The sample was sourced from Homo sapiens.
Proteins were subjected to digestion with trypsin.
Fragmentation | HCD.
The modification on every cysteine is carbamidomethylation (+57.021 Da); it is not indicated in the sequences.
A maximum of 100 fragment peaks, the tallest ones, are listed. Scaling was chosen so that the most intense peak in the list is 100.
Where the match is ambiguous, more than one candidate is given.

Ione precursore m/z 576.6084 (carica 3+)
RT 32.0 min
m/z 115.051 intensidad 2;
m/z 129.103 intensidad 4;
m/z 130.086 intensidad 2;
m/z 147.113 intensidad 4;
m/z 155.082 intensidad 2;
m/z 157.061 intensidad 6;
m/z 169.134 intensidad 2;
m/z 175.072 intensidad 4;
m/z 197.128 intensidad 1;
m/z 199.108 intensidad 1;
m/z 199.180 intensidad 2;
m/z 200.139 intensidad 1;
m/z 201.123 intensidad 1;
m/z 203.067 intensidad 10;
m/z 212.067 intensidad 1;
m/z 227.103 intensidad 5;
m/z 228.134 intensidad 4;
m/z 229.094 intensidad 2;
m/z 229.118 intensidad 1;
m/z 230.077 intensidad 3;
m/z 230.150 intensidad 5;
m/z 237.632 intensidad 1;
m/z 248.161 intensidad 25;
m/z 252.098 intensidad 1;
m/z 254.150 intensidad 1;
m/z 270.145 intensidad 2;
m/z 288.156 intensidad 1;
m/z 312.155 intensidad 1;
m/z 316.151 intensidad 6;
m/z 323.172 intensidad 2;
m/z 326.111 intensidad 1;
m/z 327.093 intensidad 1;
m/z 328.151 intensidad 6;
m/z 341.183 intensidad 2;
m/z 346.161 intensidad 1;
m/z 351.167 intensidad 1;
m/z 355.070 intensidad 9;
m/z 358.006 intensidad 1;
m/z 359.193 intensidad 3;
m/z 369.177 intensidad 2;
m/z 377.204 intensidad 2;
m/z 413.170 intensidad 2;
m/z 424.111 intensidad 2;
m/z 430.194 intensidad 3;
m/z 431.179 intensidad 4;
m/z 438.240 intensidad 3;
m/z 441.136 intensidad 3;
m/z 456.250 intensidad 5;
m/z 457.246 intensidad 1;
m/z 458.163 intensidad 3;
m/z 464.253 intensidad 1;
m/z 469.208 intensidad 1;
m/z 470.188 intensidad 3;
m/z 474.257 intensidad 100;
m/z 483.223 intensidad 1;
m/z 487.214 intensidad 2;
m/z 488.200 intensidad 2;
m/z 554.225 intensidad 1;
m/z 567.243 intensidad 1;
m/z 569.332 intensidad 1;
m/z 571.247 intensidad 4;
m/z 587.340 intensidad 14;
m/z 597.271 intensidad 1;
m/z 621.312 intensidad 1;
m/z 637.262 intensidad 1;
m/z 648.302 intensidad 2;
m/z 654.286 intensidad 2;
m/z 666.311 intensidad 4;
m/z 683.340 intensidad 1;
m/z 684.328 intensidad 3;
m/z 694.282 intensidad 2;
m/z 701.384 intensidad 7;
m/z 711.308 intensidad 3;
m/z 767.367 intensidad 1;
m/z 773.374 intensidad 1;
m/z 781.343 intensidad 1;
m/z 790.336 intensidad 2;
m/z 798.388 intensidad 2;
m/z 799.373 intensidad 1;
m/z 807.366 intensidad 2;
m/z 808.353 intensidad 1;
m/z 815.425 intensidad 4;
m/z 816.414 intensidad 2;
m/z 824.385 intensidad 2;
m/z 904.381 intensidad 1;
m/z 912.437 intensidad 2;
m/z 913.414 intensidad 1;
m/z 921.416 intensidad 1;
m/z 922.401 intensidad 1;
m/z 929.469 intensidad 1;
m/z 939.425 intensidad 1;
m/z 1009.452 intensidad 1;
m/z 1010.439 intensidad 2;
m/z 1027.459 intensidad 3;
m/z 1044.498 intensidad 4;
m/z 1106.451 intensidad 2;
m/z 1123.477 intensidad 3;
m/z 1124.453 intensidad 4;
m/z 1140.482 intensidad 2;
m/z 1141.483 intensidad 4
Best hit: SDLN[Deamidated]GPVDNNNIPETK
Match probability: 0.99
Molecular formula: C71H114N20O30 | Mass error: +1.4 ppm | From protein: Amyloid-beta A4 precursor protein-binding family A member 2 (APBA2, Q99767) | Precursor neutral mass: 1726.803 Da | Stretches of unproven order: S1-D2, P6-V7
Peak identities: 129.103 y1-H2O, 130.086 y1-NH3, 147.113 y1, 155.082 internal-GP, 169.134 internal-PV-CO, 175.072 a2, 197.128 internal-PV, 199.108 internal-PE-CO, 200.139 internal-NI-CO, 203.067 b2, 227.103 internal-PE, 228.134 internal-NI, 229.094 internal-NN, 229.118 y4-NH3²⁺, 230.077 internal-DN, 230.150 y2-H2O, 237.632 y4²⁺, 248.161 y2, 254.150 internal-GPV, 288.156 a3, 312.155 internal-PVD, 316.151 b3, 328.151 internal-PET, 359.193 y3-H2O, 369.177 internal-N[Deamidated]GPV, 377.204 y3, 413.170 b4-H2O, 431.179 b4, 456.250 y4-H2O, 458.163 internal-DNNN, 470.188 b5-H2O, 474.257 y4, 488.200 b5, 567.243 b6-H2O, 569.332 y5-H2O, 587.340 y5, 654.286 internal-PVDNNN, 666.311 b7-H2O, 684.328 b7, 701.384 y6, 781.343 b8-H2O, 815.425 y7, 912.437 y8-NH3, 929.469 y8, 1044.498 y9, 1123.477 b11-H2O, 1124.453 b11-NH3, 1141.483 b11